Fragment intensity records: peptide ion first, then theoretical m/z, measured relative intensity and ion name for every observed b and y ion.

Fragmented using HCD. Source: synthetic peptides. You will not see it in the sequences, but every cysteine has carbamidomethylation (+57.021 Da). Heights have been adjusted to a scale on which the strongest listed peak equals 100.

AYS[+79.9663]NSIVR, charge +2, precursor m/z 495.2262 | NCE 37
175.119	100	y_1
235.108	26	b_2
274.187	76	y_2
387.271	52	y_3
402.106	4	b_3
474.303	88	y_4
588.346	100	y_5
755.345	20	y_6

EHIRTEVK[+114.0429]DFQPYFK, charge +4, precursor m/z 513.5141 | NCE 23
147.113	3	y_1
267.109	4	b_2
277.652	14	y_4++
294.181	6	y_2
380.193	1	b_3
415.216	6	y_6++
433.230	2	b_7++
457.245	21	y_3
499.920	33	b_11+++
532.271	1	b_12+++
536.294	2	b_4
554.297	100	y_4
557.954	4	y_12+++
586.625	2	b_13+++
593.798	3	y_8++
595.649	8	y_13+++
611.812	9	b_9++
635.648	2	b_14+++
637.342	1	b_5
641.336	3	y_14+++
643.332	2	y_9++
682.356	4	y_5
685.347	5	b_10++
749.376	5	b_11++
829.424	2	y_6
865.453	2	b_7

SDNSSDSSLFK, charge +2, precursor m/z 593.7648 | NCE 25
147.113	33	y_1
203.066	99	b_2
294.181	47	y_2
317.109	29	b_3
404.141	33	b_4
407.265	10	y_3
435.714	4	y_8++
491.173	4	b_5
492.735	41	y_9++
494.297	16	y_4
550.249	6	y_10++
581.329	31	y_5
606.200	4	b_6
693.232	1	b_7
696.356	49	y_6
783.388	100	y_7
870.420	78	y_8
893.348	2	b_9
984.463	61	y_9
1040.417	2	b_10
1099.490	3	y_10

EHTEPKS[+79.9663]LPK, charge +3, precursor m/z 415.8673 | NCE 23
147.113	6	y_1
244.166	12	y_2
249.103	14	b_4++
267.109	12	b_2
357.250	4	y_3
361.677	1	b_6++
368.156	2	b_3
375.202	100	y_6++
439.723	1	y_7++
445.176	1	b_7++
490.247	21	y_8++
497.199	17	b_4
524.248	4	y_4
550.245	4	b_9++
558.776	4	y_9++
749.396	3	y_6

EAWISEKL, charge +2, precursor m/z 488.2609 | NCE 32
132.102	23	y_1
201.087	10	b_2
260.197	49	y_2
387.166	8	b_3
388.221	3	y_6++
389.239	10	y_3
422.714	2	b_7++
476.271	100	y_4
500.250	1	b_4
589.356	49	y_5
775.435	22	y_6
846.472	4	y_7

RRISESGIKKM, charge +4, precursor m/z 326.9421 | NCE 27
150.058	5	y_1
157.108	2	b_2++
203.628	2	y_3++
257.166	6	b_4++
260.170	3	y_4++
278.153	14	y_2
288.681	3	y_5++
321.688	28	b_5++
332.197	7	y_6++
365.204	15	b_6++
385.903	24	b_10+++
393.714	100	b_7++
406.248	19	y_3
450.257	18	b_8++
514.304	46	b_9++
576.354	3	y_5
663.386	2	y_6
786.422	3	b_7